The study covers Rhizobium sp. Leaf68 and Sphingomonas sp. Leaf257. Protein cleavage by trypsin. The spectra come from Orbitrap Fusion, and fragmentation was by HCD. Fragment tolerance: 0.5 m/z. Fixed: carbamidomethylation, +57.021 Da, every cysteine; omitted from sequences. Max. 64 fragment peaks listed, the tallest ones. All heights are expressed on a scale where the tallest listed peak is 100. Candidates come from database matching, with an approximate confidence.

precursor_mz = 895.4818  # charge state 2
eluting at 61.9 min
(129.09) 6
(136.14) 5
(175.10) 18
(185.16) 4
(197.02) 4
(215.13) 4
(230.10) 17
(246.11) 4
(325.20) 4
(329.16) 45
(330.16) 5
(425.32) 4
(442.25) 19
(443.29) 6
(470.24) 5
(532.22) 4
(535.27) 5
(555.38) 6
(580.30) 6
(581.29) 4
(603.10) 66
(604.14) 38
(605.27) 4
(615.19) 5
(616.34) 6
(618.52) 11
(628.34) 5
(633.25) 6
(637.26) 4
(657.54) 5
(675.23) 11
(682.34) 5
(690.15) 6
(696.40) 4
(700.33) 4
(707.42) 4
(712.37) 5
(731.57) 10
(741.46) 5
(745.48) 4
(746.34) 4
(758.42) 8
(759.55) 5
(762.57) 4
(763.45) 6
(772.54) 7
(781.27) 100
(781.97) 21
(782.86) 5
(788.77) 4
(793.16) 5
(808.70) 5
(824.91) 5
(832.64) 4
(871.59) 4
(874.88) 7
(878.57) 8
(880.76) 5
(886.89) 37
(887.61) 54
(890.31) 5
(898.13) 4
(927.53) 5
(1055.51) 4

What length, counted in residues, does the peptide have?
Length: 15 residues.

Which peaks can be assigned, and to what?
136.14	immonium Y
175.10	y1
230.10	b2
329.16	b3
425.32	b4-NH3
442.25	b4
443.29	b4 isotope
555.38	b5
618.52	y10 2+
628.34	y5-NH3
675.23	y11 2+
700.33	b6-H2O
731.57	y12 2+
741.46	y6-NH3
758.42	y6
759.55	y6 isotope
781.27	y13 2+
886.89	precursor-H2O 2+
887.61	y7
927.53	y8-NH3

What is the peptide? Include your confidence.
* NDVIIYQGEINSLRR 0.99

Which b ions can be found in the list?
b2, b3, b4 and b5.

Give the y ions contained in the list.
y1, y6, y7, y10, y11, y12 and y13.